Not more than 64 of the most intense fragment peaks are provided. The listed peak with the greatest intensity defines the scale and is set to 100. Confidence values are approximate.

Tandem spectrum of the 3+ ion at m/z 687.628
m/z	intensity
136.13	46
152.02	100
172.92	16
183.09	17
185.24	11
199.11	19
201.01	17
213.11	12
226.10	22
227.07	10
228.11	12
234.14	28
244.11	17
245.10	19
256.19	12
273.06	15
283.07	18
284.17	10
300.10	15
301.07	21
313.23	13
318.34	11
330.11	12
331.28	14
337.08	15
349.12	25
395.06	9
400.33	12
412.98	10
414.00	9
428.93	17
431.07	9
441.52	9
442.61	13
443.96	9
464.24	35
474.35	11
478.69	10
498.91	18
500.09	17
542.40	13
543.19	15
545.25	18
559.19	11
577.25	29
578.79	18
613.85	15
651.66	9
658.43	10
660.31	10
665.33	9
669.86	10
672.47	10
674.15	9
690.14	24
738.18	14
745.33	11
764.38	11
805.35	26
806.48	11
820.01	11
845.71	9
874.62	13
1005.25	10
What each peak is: none made
Peptide: none found
Precursor neutral mass: 2059.862 Da

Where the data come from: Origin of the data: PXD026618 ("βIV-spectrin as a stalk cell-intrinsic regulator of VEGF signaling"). The sample analysed here came from Mus musculus. Recorded for this sample: material: endothelial cells; extract: phosphopeptide enrichment, TiO2. MS/MS acquired on Orbitrap Fusion Lumos. Expect fragment mass errors of up to 0.5 m/z.